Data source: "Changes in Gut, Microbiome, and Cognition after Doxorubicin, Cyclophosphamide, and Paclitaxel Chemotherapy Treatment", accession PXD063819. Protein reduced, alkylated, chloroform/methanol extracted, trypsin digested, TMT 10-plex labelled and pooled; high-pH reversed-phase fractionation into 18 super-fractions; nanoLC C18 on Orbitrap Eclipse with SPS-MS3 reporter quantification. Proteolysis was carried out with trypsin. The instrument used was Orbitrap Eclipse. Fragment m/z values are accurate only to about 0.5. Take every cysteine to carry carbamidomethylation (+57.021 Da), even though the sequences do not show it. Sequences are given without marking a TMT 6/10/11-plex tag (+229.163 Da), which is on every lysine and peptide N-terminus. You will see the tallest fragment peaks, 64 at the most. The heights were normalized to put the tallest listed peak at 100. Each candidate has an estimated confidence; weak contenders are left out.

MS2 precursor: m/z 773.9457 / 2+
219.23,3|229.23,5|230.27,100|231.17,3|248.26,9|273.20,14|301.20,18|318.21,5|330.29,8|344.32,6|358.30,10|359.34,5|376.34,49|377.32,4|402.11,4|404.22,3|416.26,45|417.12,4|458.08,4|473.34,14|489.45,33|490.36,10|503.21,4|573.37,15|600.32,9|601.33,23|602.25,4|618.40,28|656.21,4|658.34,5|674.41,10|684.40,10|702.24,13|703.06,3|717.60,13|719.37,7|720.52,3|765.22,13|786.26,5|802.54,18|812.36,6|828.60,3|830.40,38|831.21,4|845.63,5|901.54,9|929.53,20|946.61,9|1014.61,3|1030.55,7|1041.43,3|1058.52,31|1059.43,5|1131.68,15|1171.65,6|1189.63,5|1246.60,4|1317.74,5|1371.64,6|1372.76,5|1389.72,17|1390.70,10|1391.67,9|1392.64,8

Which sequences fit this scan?
QIETEVQNK [99%]

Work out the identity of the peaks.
{"y1 +K": 376.34, "y2 +N": 490.36, "y3 +Q": 618.40, "y4 +V": 717.60, "y8": 1189.63, "b1 +Q": 358.30, "b3 +IE": 600.32, "b5 +TE": 830.40, "b6 +V": 929.53, "y2-NH3": 473.34, "y3-NH3": 601.33, "y5-H2O": 828.60, "b4-NH3": 684.40, "a1": 330.29, "a6": 901.54, "precursor-H2O^2": 765.22, "y1 isotope": 377.32, "y3-NH3 isotope": 602.25, "b5 isotope": 831.21}

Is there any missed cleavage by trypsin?
No, none.

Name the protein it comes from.
Voltage-gated chloride channel TMC4 (Tmc4, Q7TQ65), residues 669 to 677.